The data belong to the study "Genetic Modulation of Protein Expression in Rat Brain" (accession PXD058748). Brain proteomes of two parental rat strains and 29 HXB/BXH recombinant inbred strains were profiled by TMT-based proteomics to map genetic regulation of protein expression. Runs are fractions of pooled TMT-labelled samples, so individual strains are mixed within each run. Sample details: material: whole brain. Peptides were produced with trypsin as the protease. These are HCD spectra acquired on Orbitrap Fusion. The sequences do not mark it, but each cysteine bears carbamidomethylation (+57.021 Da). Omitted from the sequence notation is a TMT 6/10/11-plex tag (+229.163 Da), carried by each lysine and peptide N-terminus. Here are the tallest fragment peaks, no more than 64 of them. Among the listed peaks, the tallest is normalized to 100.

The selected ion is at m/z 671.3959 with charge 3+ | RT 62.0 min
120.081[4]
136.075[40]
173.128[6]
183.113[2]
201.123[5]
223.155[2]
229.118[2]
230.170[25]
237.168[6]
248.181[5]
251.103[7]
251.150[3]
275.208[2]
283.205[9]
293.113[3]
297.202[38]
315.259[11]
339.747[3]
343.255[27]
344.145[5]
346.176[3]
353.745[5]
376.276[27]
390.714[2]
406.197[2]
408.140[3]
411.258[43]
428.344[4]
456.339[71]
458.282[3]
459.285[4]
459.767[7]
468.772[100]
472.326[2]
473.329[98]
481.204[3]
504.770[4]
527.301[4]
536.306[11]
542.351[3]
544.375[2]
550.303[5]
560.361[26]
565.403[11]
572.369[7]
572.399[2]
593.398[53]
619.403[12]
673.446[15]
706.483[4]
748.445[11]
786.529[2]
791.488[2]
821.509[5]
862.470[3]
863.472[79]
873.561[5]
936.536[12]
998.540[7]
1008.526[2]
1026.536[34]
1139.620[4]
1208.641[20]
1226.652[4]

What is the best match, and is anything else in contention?
IIYEDYISILSPK
Conf.: high, 99%

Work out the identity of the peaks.
473.329 -> y2; 863.472 -> b5; 456.339 -> b2; 411.258 -> internal-ILSP; 136.075 -> immonium Y; 1026.536 -> b6; 376.276 -> y1; 343.255 -> b1; 560.361 -> y3; 230.170 -> whole tag; 1208.641 -> b8-H2O; 673.446 -> y4; 619.403 -> b3; 748.445 -> b4; 315.259 -> a1; 998.540 -> a6; 173.128 -> internal-IS-CO; 237.168 -> y2++; 873.561 -> y6; 201.123 -> internal-IS; 1139.620 -> b7; 1226.652 -> b8; 428.344 -> a2; 408.140 -> internal-YED; 542.351 -> y3-H2O; 293.113 -> internal-YE; 406.197 -> internal-IYE; 183.113 -> internal-IS-H2O; 786.529 -> y5; 1008.526 -> b6-H2O

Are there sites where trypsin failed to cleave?
Zero missed sites.